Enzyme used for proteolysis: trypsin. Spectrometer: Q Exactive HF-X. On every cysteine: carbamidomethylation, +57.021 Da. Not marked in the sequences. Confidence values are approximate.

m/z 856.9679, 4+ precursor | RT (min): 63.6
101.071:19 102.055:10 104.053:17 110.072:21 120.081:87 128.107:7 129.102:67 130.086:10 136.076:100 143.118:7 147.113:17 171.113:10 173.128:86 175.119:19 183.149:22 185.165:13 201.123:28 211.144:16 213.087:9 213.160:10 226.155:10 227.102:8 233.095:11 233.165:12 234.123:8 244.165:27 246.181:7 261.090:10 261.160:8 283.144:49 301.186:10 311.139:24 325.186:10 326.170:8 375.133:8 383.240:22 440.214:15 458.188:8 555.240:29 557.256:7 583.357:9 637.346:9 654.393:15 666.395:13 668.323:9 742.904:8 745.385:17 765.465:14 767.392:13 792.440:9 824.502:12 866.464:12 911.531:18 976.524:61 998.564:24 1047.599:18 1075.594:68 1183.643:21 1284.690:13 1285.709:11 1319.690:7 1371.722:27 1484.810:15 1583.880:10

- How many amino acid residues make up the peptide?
  32 residues.

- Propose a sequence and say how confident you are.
  YFLGRPIEVPLNDDLVVLSTGQSSGLATVHVK (prob. 0.99)

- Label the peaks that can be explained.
  101.071 is Q immonium, 102.055 is E immonium, 110.072 is H immonium, 120.081 is F immonium, 129.102 is y1-H2O, 130.086 is y1-NH3, 136.076 is Y immonium, 143.118 is int. LG-CO, 147.113 is y1, 171.113 is int. LG, 173.128 is int. LS-CO, 183.149 is int. PI-CO, 185.165 is int. LV-CO, 201.123 is int. LS, 211.144 is int. PI, 213.160 is int. LV, 233.165 is int. FL-CO, 246.181 is y2, 261.160 is int. FL, 283.144 is a2, 311.139 is b2, 325.186 is int. PLN, 326.170 is int. EVP, 383.240 is y3, 440.214 is int. PLND, 458.188 is int. LNDD, 555.240 is int. PLNDD, 583.357 is y5, 637.346 is b5, 654.393 is y6, 668.323 is int. PLNDDL, 742.904 is y15^2, 792.440 is y16^2, 824.502 is y8, 911.531 is y9, 976.524 is b8, 998.564 is y10, 1047.599 is a9, 1075.594 is b9, 1183.643 is y12, 1284.690 is y13, 1371.722 is y14, 1484.810 is y15, 1583.880 is y16

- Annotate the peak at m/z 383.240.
  m/z 383.240 is y3: the last 3 residues (HVK), charge 1+.

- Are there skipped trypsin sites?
  There are none.